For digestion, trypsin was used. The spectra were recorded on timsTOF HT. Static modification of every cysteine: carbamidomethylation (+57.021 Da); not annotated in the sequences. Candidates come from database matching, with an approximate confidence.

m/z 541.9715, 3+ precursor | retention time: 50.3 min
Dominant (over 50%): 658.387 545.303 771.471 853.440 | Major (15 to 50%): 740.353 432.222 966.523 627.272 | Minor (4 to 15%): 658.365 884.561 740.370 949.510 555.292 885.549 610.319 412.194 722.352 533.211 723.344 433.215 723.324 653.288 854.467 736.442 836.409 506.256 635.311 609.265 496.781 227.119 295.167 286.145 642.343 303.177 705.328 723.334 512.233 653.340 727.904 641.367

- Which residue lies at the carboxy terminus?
  That is arginine (R).

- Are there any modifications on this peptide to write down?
  No, none.

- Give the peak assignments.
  {"y2": 303.177, "y3": 432.222, "y4": 545.303, "b6-H2O": 609.265, "internal-PNGDLI": 610.319, "b6": 627.272, "y5": 658.387, "b7-H2O": 722.352, "b7-NH3": 723.334, "b7": 740.353, "y6": 771.471, "b8-NH3": 836.409, "b8": 853.440, "y7": 884.561, "b9": 966.523}

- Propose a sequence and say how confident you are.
  DKPNGDLIILIEQR [high, 99%]

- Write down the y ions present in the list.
  y2, y3, y4, y5, y6 and y7.

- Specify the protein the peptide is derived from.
  Uncharacterized protein (NEF87_001843, A0ABY6HQE2), residues 105 to 118.

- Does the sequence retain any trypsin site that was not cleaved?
  None.

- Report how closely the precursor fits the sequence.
  That is an error of -4.0 ppm, since the calculated m/z is 541.9737.